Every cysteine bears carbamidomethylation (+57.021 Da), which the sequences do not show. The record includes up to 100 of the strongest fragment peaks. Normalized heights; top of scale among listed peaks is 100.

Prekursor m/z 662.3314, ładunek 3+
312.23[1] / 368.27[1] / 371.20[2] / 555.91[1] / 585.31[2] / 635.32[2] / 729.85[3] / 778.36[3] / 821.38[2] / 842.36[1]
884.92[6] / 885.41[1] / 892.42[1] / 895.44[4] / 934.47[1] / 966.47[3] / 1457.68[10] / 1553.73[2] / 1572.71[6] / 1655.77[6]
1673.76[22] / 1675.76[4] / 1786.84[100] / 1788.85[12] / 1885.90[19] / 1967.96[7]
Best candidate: VVLTDYRGDAPYTYHSK 99%
Formula: C90H133N23O28
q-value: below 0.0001
From protein: Secreted protein (Fjoh_4129, A5FCD1)
Protein positions: 89-105
Order not fixed by the main ion series: Y6-D9, P11-Y12, T13-Y14, H15-K17
Ions assigned:
- y3 +HSK, 371.20
- y5 +TY, 635.32
- y7 +PY, 895.44
- y8 +A, 966.47
- y12, 1457.68
- y13 +D, 1572.71
- y14 +T, 1673.76
- y15 +L, 1786.84
- y16 +V, 1885.90
- b3 +VVL, 312.23
- y13-NH3++, 778.36
- y14-H2O, 1655.77
- y15-H2O++, 884.92
- y15-NH3++, 885.41
- b11-H2O++, 585.31

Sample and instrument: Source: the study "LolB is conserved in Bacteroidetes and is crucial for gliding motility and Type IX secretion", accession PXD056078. The biological source of the sample is Flavobacterium johnsoniae. Proteolysis: trypsin. The measurements were made on timsTOF Pro.